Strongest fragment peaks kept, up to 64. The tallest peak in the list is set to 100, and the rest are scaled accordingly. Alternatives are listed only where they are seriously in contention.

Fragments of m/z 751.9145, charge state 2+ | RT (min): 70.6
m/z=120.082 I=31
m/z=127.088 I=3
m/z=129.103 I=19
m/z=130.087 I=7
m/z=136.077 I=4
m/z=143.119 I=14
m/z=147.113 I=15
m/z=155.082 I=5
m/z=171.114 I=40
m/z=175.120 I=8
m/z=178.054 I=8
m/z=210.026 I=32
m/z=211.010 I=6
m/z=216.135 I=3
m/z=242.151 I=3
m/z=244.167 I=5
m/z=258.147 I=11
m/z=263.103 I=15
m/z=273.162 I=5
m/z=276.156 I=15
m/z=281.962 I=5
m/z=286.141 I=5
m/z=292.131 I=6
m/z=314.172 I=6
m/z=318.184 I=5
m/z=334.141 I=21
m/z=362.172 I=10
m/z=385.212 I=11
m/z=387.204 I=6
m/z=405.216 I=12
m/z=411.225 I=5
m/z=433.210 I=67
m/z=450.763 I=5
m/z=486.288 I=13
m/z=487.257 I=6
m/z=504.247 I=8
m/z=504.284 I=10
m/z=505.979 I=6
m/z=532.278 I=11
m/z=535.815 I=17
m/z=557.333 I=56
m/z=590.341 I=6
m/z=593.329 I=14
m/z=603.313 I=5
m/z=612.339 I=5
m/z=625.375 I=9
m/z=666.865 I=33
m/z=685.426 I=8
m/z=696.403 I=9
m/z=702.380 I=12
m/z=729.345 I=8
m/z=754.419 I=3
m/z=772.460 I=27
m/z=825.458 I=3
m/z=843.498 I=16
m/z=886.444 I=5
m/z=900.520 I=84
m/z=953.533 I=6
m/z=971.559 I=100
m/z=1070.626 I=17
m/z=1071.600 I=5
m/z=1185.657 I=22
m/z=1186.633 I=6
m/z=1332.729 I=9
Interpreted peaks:
120.082 → immonium F
129.103 → y1-18
130.087 → y1-17
143.119 → a2
147.113 → y1
171.114 → b2
216.135 → internal SK
258.147 → y2-18
263.103 → internal FD
276.156 → y2
286.141 → internal DVA
314.172 → internal AIE
318.184 → b3
334.141 → internal AFD
362.172 → internal FDV
405.216 → a4
411.225 → internal PAIE
433.210 → b4
450.763 → y9^2+
486.288 → y10^2+
504.284 → a5
532.278 → b5
535.815 → y11^2+
557.333 → y5
593.329 → y12^2+
603.313 → b6
666.865 → y13^2+
685.426 → y6
702.380 → y14^2+
772.460 → y7
843.498 → y8
900.520 → y9
971.559 → y10
1070.626 → y11
1185.657 → y12
1332.729 → y13
First choice: VAFDVAGASKPAIEK
ID confidence: very strong
Modifications: none; Molecular formula: C68H111N17O21; Calculated monoisotopic mass: 1501.8140 Da; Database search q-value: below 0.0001; Measured neutral mass: 1501.814 Da; Order not shown by the fragments: P11-I13

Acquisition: Enzyme: trypsin. The measurements were made on Q Exactive.